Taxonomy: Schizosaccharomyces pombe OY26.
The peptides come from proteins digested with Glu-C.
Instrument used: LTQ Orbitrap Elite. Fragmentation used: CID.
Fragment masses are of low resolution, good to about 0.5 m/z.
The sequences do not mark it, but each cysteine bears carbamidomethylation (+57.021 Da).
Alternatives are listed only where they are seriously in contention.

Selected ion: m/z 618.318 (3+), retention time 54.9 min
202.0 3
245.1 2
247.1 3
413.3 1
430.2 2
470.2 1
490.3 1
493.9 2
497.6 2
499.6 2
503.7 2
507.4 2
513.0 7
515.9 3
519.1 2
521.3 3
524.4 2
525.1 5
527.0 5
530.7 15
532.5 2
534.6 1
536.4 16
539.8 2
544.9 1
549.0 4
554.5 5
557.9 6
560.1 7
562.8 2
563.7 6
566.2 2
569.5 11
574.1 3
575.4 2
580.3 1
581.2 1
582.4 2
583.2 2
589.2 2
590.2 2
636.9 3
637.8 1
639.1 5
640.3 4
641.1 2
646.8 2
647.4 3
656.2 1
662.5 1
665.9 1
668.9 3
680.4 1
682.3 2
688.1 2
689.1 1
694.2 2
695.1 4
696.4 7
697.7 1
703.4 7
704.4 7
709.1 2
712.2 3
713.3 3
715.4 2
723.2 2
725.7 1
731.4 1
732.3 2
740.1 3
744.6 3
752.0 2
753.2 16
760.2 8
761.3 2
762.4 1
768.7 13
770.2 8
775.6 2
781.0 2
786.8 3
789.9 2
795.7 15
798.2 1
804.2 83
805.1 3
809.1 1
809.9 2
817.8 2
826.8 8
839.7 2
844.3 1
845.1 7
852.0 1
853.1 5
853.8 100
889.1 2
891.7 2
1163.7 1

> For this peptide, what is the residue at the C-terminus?
Glutamate, symbol E.

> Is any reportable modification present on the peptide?
Modifications to report: none.

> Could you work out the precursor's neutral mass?
1851.932 Da, found by subtracting 1.00728 from the m/z and multiplying the difference by 3.

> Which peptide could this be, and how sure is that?
SNLDIHKDKLDQQAVE, probability 0.99

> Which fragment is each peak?
m/z 202.0: b2
m/z 247.1: y2
m/z 530.7: b14-H2O^3 or b14-NH3^3
m/z 536.4: b14^3
m/z 569.5: b15^3
m/z 768.7: b13^2
m/z 770.2: y13^2
m/z 804.2: b14^2
m/z 826.8: y14^2
m/z 853.8: b15^2

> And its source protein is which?
Iron-sulfur cluster biogenesis chaperone, mitochondrial (ssc1, P22774), residues 591 to 606.